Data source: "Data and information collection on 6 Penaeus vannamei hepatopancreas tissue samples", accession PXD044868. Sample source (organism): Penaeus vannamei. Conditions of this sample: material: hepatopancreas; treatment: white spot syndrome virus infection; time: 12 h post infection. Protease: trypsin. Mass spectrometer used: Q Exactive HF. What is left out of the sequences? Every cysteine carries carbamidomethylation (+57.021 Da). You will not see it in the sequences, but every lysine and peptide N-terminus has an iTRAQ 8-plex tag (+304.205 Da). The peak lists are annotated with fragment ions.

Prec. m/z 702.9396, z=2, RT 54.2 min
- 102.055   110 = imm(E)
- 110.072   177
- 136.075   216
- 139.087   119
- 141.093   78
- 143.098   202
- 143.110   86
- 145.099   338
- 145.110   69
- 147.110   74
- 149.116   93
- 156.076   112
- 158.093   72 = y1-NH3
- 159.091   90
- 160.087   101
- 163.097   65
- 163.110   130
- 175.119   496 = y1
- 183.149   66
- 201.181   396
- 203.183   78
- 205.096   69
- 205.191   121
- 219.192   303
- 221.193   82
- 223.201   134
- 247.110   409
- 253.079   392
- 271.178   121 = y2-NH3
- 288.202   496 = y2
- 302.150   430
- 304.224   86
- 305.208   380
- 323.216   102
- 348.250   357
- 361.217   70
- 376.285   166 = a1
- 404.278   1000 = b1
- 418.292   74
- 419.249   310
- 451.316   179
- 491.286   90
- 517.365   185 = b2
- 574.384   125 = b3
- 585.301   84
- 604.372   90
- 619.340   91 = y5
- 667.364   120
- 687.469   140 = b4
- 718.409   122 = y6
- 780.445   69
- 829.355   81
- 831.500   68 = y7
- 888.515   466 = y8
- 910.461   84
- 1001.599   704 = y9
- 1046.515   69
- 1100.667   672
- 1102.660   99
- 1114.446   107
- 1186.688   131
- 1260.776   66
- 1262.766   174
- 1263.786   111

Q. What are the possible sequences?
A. VIGIVTTELR
Assignment confidence: firm, 99%

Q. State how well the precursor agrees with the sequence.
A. -0.6 ppm, based on a calculated m/z of 702.9400.

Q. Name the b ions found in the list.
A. b1, b2, b3 and b4.

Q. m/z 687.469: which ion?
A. At m/z 687.469: b4, corresponding to the first 4 residues (VIGI), charge 1+.

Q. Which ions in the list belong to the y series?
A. y1, y2, y5, y6, y7, y8 and y9.